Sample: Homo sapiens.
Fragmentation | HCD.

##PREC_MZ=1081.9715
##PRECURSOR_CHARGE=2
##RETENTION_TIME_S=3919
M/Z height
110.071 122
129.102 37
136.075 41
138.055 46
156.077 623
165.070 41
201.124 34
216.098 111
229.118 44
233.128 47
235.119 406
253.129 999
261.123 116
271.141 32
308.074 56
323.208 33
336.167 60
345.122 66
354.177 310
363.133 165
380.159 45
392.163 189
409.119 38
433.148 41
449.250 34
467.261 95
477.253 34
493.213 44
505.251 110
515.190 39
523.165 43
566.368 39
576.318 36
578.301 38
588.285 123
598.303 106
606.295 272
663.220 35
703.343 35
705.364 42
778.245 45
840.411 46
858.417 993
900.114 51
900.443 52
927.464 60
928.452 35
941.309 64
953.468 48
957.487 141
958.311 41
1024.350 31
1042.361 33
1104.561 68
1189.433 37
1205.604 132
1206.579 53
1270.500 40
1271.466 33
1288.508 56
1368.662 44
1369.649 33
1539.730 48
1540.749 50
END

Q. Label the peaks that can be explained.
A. 156.08: y1 | 253.13: y2 | 354.18: y3 | 467.26: y4 | 598.30: y5 | 858.42: y7 | 957.49: y8 | 1104.56: y9 | 1205.60: y10 | 1368.66: y11 | 1539.73: y13 | 216.10: b2 | 363.13: b3 | 523.17: b4 | 235.12: y2-H2O | 336.17: y3-H2O | 449.25: y4-H2O | 840.41: y7-H2O | 345.12: b3-H2O | 663.22: b6-H2O | 778.25: b7-NH3 | 941.31: b8-NH3 | 1042.36: b9-NH3 | 1189.43: b10-NH3 | 1288.51: b11-NH3 | 233.13: internal PY-CO | 261.12: internal PY | 308.07: internal M[Oxidation]C[Carbamidomethyl] | 392.16: internal PYM | 409.12: internal TM[Oxidation]C[Carbamidomethyl] | 433.15: internal C[Carbamidomethyl]TGN | 505.25: internal PYMI | 606.30: internal PYMIT | 110.07: H immonium | 136.08: Y immonium

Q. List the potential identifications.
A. NTM[Oxidation]C[Carbamidomethyl]TGNYTFVPYMITPH
Probability: 99%

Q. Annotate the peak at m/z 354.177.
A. m/z 354.177 is assigned as y3, that is, the last 3 residues (TPH), charge 1+.

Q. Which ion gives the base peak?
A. m/z 253.129, ion y2, the last 2 residues (PH), charge 1+.